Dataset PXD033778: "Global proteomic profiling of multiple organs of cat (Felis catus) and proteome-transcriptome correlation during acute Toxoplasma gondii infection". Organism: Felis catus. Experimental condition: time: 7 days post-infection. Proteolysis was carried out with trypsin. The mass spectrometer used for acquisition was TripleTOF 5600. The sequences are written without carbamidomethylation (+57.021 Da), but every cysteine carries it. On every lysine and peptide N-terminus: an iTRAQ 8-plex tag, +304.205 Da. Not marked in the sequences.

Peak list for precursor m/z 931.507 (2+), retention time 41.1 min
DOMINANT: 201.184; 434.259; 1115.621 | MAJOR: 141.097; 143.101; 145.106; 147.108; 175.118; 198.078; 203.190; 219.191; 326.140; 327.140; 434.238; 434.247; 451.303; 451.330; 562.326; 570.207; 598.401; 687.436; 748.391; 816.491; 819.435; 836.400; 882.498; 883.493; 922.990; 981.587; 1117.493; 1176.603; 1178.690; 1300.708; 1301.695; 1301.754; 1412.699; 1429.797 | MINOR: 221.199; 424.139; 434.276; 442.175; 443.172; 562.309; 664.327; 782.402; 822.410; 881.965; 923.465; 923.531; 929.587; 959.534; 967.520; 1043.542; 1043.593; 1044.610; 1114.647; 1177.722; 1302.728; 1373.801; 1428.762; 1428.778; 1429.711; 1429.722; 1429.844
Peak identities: 175.118 is y1 | 1043.593 is y9 | 1300.708 is y11 | 1428.762 is y12 | 434.259 is b1 | 562.309 is b2 | 748.391 is b3 | 819.435 is b4 | 922.990 is precursor-17^2
Proposed peptide: EQWANLEQLSAIR [very likely, 90%]
PTMs: only the fixed ones | Formula: C75[13C]7H132N23[15N]O25 | Monoisotopic mass: 1861.0001 Da | Intensity explained: 18% | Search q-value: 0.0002 | Protein: Spectrin beta chain (SPTBN1, A0ABI7VQT8) | Residues: 724-736 | Species: Felis catus | Observed mass: 1860.999 Da | Order not fixed by the main ion series: N5-I12